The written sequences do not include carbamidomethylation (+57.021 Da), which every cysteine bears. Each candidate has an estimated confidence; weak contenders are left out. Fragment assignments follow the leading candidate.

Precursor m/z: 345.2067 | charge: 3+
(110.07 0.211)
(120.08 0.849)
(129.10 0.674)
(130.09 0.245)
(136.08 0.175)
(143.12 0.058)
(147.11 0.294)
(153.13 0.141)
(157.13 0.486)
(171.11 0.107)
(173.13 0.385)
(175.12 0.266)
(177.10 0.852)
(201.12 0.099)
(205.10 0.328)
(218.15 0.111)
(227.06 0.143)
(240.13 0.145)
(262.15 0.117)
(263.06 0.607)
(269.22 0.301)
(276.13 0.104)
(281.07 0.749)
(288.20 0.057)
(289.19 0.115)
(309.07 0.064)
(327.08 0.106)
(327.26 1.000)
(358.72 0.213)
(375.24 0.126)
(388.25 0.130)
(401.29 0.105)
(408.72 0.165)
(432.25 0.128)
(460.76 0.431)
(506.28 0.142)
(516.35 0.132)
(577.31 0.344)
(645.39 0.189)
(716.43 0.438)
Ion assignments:
| m/z | ion |
|---|---|
| 147.11 | y1 +K |
| 218.15 | y2 +A |
| 289.19 | y3 +A |
| 388.25 | y4 +V |
| 516.35 | y5 +K |
| 645.39 | y6 +E |
| 716.43 | y7 +A |
| 358.72 | y7 2+ |
| 432.25 | y8 2+ +F |
| 460.76 | y9 2+ +G |
| 171.11 | b2 +IG |
| 129.10 | y1-H2O |
| 130.09 | y1-NH3 |
| 201.12 | y2-NH3 |
| 143.12 | a2 |
| 276.13 | internal GFA |
| 120.08 | imm F |
Top hit: IGFAEKVAAK
Assignment confidence: almost certain
Modifications: none; Elemental formula: C48H80N12O13; Precursor mass error: +1.4 ppm; Matched intensity: 38%; Protein match: Fumarate hydratase, mitochondrial (FH, P07954); Location: 287-296; Protein's organism: Homo sapiens

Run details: Organism of origin: Homo sapiens. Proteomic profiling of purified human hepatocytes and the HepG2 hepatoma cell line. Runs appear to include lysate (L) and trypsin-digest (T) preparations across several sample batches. Sample conditions: method: Q Exactive, LC-MS/MS. Digestion: trypsin. Peptides were fragmented with HCD.